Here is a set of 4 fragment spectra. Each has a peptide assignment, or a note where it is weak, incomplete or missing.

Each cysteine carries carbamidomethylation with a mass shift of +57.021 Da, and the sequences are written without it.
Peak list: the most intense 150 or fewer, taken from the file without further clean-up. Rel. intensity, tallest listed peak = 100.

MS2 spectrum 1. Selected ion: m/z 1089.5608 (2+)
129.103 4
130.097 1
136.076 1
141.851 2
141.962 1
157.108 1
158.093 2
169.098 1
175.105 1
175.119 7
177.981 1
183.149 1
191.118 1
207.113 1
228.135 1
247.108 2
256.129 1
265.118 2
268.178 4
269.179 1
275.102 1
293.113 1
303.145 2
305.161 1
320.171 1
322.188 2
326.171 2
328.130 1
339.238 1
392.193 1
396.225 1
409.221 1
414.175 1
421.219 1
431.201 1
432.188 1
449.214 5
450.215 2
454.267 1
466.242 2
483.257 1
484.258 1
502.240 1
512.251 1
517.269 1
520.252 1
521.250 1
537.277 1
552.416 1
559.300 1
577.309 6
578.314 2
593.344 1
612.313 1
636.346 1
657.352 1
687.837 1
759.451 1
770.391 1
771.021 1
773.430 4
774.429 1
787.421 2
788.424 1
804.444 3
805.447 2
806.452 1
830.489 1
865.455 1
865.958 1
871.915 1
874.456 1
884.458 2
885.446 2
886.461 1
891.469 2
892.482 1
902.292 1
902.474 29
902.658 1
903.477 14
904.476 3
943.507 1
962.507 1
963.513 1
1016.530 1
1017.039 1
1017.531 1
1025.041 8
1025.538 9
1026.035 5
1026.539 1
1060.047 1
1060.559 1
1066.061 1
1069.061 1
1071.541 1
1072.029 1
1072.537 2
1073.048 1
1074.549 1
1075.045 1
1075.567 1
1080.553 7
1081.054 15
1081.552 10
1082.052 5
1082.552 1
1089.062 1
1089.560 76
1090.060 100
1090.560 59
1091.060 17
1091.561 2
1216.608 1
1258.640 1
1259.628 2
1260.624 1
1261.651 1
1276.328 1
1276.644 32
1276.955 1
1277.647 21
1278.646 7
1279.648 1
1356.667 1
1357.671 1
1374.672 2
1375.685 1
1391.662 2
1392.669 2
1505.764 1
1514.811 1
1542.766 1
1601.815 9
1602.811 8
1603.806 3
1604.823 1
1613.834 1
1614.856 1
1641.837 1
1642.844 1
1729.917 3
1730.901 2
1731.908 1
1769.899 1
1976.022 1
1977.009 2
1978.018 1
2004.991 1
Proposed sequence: EYRKPIDWGAASPAVQSFR (99%)
Modified residues: none; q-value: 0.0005; Taxon: Homo sapiens; Measured neutral mass: 2177.107 Da
What each peak is:
1090.060 → precursor++ iso1
1089.560 → precursor++
1090.560 → precursor++ iso2
1276.644 → y_12+
902.474 → b_7+
1277.647 → y_12+ iso1
1091.060 → precursor++ iso3
1081.054 → precursor-NH3++
903.477 → b_7+ iso1
1081.552 → precursor-NH3++ iso1
1025.538 → y_18++ iso1
1601.815 → y_15+
1025.041 → y_18++
1602.811 → y_15+ iso1
1080.553 → precursor-H2O++
175.119 → y_1+
1278.646 → y_12+ iso2
577.309 → b_4+
1082.052 → precursor-NH3++ iso2
449.214 → b_3+
1026.035 → y_18++ iso2
904.476 → b_7+ iso2
804.444 → y_7+
1603.806 → y_15+ iso2
1729.917 → y_16+
884.458 → b_7-H2O+
885.446 → b_16++
1391.662 → y_13+
1374.672 → b_12+
1392.669 → y_13+ iso1
265.118 → a_2+
891.469 → y_8+
158.093 → y_1-NH3+
578.314 → b_4+ iso1
326.171 → int PID
1259.628 → y_12-NH3+
450.215 → b_3+ iso1
805.447 → y_7+ iso1
322.188 → y_2+
537.277 → y_4+
169.098 → int PA
962.507 → y_9+
1082.552 → precursor-NH3++ iso3
305.161 → y_2-NH3+
1026.539 → y_18++ iso3
396.225 → int PAVQ
275.102 → b_2-H2O+
865.455 → y_16++
1642.844 → b_15+ iso1
1258.640 → y_12-H2O+
1279.648 → y_12+ iso3
1375.685 → b_12+ iso1
1613.834 → a_15+
409.221 → y_3+
157.108 → y_1-H2O+
1641.837 → b_15+
392.193 → y_3-NH3+
256.129 → int ASP
1542.766 → b_14+
636.346 → y_5+
963.513 → y_9+ iso1
865.958 → y_16++ iso1
136.076 → imm. Y
520.252 → y_4-NH3+
1216.608 → b_10+
1769.899 → b_16+
1356.667 → b_12-H2O+
943.507 → y_17++
454.267 → int KPID
1357.671 → b_12-H2O+ iso1
512.251 → int PIDW
432.188 → b_3-NH3+
421.219 → a_3+
806.452 → y_7+ iso2
1260.624 → y_12-NH3+ iso1
559.300 → b_4-H2O+
339.238 → int KPI
431.201 → b_3-H2O+
483.257 → int PAVQS
521.250 → y_4-NH3+ iso1
228.135 → int VQ
687.837 → b_12++
293.113 → b_2+
517.269 → y_10++
320.171 → int YR

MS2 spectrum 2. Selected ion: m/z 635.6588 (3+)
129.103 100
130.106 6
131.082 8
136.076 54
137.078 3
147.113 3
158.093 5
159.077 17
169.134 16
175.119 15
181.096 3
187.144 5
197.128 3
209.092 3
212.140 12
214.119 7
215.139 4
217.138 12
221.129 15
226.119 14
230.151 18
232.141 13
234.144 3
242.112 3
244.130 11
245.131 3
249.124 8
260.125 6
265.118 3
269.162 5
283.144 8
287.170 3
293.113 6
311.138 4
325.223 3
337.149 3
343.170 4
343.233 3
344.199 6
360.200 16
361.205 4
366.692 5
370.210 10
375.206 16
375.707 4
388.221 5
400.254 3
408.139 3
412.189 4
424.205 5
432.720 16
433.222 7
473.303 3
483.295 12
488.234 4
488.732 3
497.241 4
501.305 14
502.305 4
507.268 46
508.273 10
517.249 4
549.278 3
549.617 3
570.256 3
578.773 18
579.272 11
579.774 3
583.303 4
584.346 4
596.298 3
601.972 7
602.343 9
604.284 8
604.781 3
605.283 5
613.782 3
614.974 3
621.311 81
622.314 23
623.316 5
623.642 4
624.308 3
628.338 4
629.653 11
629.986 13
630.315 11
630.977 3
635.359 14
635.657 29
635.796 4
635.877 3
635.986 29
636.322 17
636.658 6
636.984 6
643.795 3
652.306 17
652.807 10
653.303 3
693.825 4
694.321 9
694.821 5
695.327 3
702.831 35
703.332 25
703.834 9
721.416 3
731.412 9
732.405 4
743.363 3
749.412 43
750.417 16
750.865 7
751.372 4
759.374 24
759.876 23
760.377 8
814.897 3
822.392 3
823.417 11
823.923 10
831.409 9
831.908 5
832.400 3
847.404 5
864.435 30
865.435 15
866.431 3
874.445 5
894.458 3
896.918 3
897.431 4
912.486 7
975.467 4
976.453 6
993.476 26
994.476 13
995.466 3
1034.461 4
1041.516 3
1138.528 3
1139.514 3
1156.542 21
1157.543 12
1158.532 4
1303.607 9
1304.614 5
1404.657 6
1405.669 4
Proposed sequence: TGTKITFYEDKNFQGR (99%)
Modified residues: none; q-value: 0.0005; Taxon: Homo sapiens; Measured neutral mass: 1903.955 Da
What each peak is:
621.311 → y_5+
136.076 → imm. Y
507.268 → y_4+
749.412 → b_7+
702.831 → y_11++
864.435 → y_7+
635.986 → precursor+++ iso1
635.657 → precursor+++
993.476 → y_8+
703.332 → y_11++ iso1
759.374 → y_12++
759.876 → y_12++ iso1
622.314 → y_5+ iso1
1156.542 → b_10+
578.773 → b_10++
230.151 → int TK
652.306 → y_10++
636.322 → precursor+++ iso2
159.077 → b_2+
750.417 → b_7+ iso1
432.720 → y_7++
360.200 → y_3+
375.206 → y_6++
865.435 → y_7+ iso1
221.129 → int TF-CO
175.119 → y_1+
501.305 → b_5+
629.986 → precursor-H2O+++ iso1
994.476 → y_8+ iso1
232.141 → y_2+
1157.543 → b_10+ iso1
212.140 → int TK-H2O
483.295 → b_5-H2O+
630.315 → precursor-H2O+++ iso2
244.130 → int DK
629.653 → precursor-H2O+++
579.272 → b_10++ iso1
823.417 → y_13++
652.807 → y_10++ iso1
370.210 → b_4-H2O+
823.923 → y_13++ iso1
508.273 → y_4+ iso1
703.834 → y_11++ iso2
731.412 → b_7-H2O+
1303.607 → y_10+
694.321 → y_11-NH3++
249.124 → int TF
760.377 → y_12++ iso2
604.284 → y_5-NH3+
283.144 → int FY-CO
131.082 → a_2+
433.222 → y_7++ iso1
601.972 → y_15+++
750.865 → y_12-NH3++
912.486 → b_8+
1404.657 → y_11+
636.658 → precursor+++ iso3
293.113 → int YE
260.125 → b_3+
976.453 → y_8-NH3+
158.093 → y_1-NH3+
1304.614 → y_10+ iso1
269.162 → int GTK-H2O
388.221 → b_4+
694.821 → y_11-NH3++ iso1
187.144 → int IT-CO
366.692 → y_6-NH3++
424.205 → y_7-NH3++
605.283 → y_5-NH3+ iso1
847.404 → y_7-NH3+
623.316 → y_5+ iso2
375.707 → y_6++ iso1
215.139 → int IT
502.305 → b_5+ iso1
584.346 → b_6-H2O+
975.467 → y_8-H2O+
412.189 → int TFY
1405.669 → y_11+ iso1
488.234 → y_8-H2O++
497.241 → y_8++
311.138 → int FY
751.372 → y_12-NH3++ iso1
361.205 → y_3+ iso1
693.825 → y_11-H2O++
343.170 → y_3-NH3+
488.732 → y_8-H2O++ iso1
1041.516 → b_9+
653.303 → y_10++ iso2
866.431 → y_7+ iso2
265.118 → int YE-CO
137.078 → imm. Y iso1
343.233 → int TKI
400.254 → int GTKI
325.223 → int TKI-H2O
1139.514 → b_10-NH3+
643.795 → y_10-NH3++
408.139 → int YED
579.774 → b_10++ iso2
287.170 → int GTK
245.131 → int DK iso1
242.112 → b_3-H2O+
197.128 → int IT-H2O
695.327 → y_11-NH3++ iso2

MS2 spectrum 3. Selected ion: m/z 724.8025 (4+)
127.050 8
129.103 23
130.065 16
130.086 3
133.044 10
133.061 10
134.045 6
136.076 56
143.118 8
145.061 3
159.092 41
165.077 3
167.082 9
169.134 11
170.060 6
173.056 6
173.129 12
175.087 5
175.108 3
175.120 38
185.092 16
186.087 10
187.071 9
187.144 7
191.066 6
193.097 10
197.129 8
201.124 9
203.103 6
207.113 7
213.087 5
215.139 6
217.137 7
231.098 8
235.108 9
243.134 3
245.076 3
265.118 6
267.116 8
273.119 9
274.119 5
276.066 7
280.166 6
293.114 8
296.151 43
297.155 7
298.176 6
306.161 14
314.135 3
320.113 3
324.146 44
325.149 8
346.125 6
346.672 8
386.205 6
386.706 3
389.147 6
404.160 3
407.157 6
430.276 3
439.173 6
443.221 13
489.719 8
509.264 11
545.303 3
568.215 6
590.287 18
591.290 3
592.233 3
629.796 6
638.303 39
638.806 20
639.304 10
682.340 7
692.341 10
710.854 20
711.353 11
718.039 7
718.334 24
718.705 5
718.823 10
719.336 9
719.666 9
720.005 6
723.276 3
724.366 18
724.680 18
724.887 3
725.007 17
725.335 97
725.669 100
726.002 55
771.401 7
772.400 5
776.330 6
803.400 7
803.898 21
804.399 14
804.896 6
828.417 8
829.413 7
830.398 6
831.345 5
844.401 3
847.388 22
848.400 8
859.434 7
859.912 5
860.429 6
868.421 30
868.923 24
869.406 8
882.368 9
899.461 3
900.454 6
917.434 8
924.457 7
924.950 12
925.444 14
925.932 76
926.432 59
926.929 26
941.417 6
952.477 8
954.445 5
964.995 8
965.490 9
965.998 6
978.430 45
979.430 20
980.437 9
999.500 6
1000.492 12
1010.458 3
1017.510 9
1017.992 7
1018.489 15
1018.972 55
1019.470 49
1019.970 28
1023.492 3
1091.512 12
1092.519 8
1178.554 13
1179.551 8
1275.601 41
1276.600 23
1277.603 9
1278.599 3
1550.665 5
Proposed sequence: GDFSGQMYETTEDCPSIMEQFHMR (99%)
Modified residues: only the fixed ones; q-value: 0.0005; Taxon: Homo sapiens; Measured neutral mass: 2895.181 Da
What each peak is:
136.076 → imm. Y
978.430 → y_7+
1275.601 → y_10+
638.303 → y_10++
175.120 → y_1+
1276.600 → y_10+ iso1
847.388 → y_6+
638.806 → y_10++ iso1
979.430 → y_7+ iso1
590.287 → y_4+
306.161 → y_2+
1178.554 → y_9+
443.221 → y_3+
1091.512 → y_8+
639.304 → y_10++ iso2
133.044 → imm. C(cam)
980.437 → y_7+ iso2
1277.603 → y_10+ iso2
882.368 → y_14-NH3++
273.119 → int SGQ
489.719 → y_7++
1179.551 → y_9+ iso1
1092.519 → y_8+ iso1
346.125 → int TED
298.176 → int PSI
173.056 → b_2+
280.166 → int PSI-H2O
389.147 → b_4-H2O+
407.157 → b_4+
629.796 → y_10-NH3++
1550.665 → y_12+
831.345 → y_13-H2O++
404.160 → int SGQM
145.061 → a_2+
591.290 → y_4+ iso1
1278.599 → y_10+ iso3
592.233 → b_6+

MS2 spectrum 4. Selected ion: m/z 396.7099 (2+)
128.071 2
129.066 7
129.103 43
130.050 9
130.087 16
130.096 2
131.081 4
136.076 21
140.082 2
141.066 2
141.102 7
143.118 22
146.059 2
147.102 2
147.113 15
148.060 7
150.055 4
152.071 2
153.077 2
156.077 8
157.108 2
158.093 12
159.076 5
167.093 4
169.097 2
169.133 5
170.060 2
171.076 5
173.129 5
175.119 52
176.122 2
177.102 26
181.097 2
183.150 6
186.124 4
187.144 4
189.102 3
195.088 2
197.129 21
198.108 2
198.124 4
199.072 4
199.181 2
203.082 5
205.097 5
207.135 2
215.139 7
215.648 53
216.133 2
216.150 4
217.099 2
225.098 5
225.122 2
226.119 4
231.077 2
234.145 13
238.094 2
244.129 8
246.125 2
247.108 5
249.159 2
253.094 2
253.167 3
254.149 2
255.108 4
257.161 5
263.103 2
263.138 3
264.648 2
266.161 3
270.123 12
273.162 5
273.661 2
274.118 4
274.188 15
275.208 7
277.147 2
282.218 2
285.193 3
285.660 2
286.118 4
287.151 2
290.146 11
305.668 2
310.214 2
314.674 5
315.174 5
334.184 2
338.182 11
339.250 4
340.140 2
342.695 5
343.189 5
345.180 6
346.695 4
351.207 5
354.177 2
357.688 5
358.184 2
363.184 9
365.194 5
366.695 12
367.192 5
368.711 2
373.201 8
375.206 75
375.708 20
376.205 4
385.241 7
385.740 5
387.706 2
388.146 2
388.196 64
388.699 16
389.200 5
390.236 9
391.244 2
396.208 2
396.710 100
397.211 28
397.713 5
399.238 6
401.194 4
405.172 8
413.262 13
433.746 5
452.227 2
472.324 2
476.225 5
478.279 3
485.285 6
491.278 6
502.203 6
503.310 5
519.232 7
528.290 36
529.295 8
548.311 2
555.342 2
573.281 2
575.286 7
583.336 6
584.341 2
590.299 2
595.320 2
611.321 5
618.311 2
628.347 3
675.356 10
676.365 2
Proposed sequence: none found
Measured neutral mass: 791.405 Da

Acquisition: Derived from Homo sapiens. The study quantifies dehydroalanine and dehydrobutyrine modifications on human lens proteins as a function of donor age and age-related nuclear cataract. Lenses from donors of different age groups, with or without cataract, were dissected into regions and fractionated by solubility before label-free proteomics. For digestion, trypsin was used. Acquisition details: instrument Q Exactive, fragmentation HCD.